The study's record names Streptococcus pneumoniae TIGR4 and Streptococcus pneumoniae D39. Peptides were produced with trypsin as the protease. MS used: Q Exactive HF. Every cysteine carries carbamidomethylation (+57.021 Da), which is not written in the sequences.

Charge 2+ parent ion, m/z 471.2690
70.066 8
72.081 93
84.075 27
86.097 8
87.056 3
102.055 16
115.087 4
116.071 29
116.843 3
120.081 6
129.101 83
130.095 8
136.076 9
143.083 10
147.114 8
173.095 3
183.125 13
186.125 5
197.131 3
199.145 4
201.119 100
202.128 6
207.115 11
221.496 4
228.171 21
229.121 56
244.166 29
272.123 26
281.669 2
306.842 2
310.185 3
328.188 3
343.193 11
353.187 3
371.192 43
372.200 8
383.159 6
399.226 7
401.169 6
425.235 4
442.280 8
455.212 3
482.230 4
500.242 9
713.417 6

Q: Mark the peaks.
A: y1 = 116.071 | y2 = 244.166 | y7 = 713.417 | b2 = 229.121 | b4 = 371.192 | b5 = 500.242 | b4-H2O = 353.187 | b5-H2O = 482.230 | internal EAA = 272.123 | internal EVV = 328.188 | internal AEVV = 399.226 | internal EAAE = 401.169 | immonium P = 70.066 | immonium V = 72.081 | immonium E = 102.055

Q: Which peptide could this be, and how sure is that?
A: VEAAEVVKP
Probability correct: 98%
Close rivals: nothing close

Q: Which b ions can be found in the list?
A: b2, b4 and b5.

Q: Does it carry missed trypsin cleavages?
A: It has none.

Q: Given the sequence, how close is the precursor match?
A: The expected m/z is 471.2687, making the error +0.5 ppm.

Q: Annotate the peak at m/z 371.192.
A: The identity of the m/z 371.192 peak is b4: the first 4 residues (VEAA), charge 1+.